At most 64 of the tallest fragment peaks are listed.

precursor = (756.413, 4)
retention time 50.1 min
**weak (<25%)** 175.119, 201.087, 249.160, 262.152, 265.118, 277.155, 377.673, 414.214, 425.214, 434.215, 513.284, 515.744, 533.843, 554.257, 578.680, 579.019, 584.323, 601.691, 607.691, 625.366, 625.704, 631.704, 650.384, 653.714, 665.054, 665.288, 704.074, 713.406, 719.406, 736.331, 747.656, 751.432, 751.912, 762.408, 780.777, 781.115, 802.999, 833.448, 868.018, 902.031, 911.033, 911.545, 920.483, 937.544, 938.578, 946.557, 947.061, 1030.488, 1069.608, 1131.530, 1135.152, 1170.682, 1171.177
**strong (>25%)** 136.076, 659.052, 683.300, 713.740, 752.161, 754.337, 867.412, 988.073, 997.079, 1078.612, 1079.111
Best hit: YIHVAKIIKPVLTQESATYIAEEYSR
Posterior probability: 99%
Modified residues: none
Formula: C139H220N34O41
Theoretical neutral mass: 3021.6175 Da
Share of listed intensity explained: 82%
Cleavages seen: 18 of 25
Protein match: DNA replication licensing factor MCM3 (MCM3, P25205)
Protein positions: 571-596
Protein's organism: Homo sapiens
Observed mass: 3021.623 Da
Residues whose order the peaks leave open: Y1-I2, K6-I8, P10-Q14
What each peak is:
175.119	y1
262.152	y2
425.214	y3
554.257	y4
683.300	y5
754.337	y6
377.673	y6^2
867.412	y7
434.215	y7^2
1030.488	y8
515.744	y8^2
1131.530	y9
277.155	b2
414.214	b3
513.284	b4
584.323	b5
938.578	b8
533.843	b9^2
802.999	b14^2
578.680	b15^3
911.033	b16^2
607.691	b16^3
946.557	b17^2
997.079	b18^2
665.054	b18^3
1078.612	b19^2
719.406	b19^3
1135.152	b20^2
1170.682	b21^2
780.777	b21^3
665.288	y5-H2O
736.331	y6-H2O
902.031	b16-H2O^2
937.544	b17-H2O^2
988.073	b18-H2O^2
1069.608	b19-H2O^2
249.160	a2
751.912	precursor-H2O^4
752.161	precursor-NH3^4
201.087	int. AE
265.118	int. TY
136.076	immonium Y
579.019	b15^3 isotope
781.115	b21^3 isotope
947.061	b17^2 isotope
1079.111	b19^2 isotope
1171.177	b21^2 isotope

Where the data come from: The specimen is from Homo sapiens. The enzyme used for digestion was trypsin. Fragmentation | HCD.